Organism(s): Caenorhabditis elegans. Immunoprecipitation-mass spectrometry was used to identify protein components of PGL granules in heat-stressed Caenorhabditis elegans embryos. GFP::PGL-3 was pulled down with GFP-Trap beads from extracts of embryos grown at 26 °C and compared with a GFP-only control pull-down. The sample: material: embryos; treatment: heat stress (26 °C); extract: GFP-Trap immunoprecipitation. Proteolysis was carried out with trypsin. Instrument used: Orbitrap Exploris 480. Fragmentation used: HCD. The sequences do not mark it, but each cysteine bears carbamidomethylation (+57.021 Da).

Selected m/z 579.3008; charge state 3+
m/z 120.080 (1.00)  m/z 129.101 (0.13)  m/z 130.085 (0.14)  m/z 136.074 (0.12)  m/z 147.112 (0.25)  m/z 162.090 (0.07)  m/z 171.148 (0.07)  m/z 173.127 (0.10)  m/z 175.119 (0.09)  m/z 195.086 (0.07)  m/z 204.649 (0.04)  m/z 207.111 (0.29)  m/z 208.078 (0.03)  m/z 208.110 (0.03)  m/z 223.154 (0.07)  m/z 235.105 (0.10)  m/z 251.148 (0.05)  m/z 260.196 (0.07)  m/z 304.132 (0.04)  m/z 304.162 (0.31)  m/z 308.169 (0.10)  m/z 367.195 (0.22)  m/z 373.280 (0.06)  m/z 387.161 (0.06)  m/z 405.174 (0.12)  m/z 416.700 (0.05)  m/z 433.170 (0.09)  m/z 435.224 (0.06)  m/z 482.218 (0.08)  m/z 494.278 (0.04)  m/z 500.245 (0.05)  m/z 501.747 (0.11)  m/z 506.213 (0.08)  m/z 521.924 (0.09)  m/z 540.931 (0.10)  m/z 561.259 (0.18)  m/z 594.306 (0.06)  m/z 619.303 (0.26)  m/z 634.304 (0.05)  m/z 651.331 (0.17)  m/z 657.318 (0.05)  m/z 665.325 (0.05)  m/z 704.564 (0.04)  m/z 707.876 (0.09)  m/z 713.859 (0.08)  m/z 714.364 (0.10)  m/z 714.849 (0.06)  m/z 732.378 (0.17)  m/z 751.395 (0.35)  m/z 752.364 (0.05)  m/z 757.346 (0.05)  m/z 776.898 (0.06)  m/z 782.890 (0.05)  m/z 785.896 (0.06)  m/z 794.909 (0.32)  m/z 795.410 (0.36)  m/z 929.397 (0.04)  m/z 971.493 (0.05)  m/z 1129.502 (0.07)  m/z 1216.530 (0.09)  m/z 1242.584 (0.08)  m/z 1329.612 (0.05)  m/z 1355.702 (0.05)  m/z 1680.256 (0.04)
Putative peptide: FSSLNAEDRDVELLK [secure, 99%]
PTMs: none
Precursor error: +1.0 ppm
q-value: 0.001
Source protein: Hepatocellular carcinoma-associated antigen 59 (CELE_T23G11.4, Q9XVH9)
Protein positions: 142-156
Stretches of unproven order: A6-E7, D8-E12
Annotation: 120.080 -> immonium F, 129.101 -> y1-H2O+, 130.085 -> y1-NH3+, 147.112 -> y1+, 207.111 -> a2+, 235.105 -> b2+, 260.196 -> y2+, 304.132 -> b3-H2O+, 373.280 -> y3+, 387.161 -> int. DRD, 435.224 -> b4+, 494.278 -> y8++, 500.245 -> int. RDVE, 594.306 -> y10++, 651.331 -> y11++, 707.876 -> y12++, 751.395 -> y13++, 785.896 -> y14-H2O++, 794.909 -> y14++, 795.410 -> y14++ isotope